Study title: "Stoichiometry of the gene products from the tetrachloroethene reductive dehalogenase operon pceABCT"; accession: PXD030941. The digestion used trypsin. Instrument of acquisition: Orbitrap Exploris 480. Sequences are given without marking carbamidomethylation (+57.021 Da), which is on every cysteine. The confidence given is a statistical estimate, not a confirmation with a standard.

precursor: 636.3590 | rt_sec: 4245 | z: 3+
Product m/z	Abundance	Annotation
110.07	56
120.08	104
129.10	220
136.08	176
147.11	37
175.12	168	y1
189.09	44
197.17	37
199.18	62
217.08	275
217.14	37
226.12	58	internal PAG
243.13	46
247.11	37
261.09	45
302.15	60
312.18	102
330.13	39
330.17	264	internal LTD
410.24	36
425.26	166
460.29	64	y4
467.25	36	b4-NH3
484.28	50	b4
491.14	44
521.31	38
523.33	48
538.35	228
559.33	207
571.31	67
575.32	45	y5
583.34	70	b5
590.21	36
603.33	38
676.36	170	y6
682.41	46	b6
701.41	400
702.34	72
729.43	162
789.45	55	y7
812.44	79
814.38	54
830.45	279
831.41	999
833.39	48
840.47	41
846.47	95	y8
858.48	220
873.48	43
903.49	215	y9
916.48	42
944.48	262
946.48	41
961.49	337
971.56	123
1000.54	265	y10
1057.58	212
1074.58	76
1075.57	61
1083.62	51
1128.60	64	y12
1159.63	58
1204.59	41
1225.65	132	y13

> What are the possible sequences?
QIELVVPAGPGGLTDLTAR
Probability correct: 99%

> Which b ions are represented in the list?
b4, b5 and b6.

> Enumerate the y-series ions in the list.
y1, y4, y5, y6, y7, y8, y9, y10, y12 and y13.

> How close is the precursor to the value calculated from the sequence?
m/z calculated: 636.3581. Resulting error: +1.5 ppm.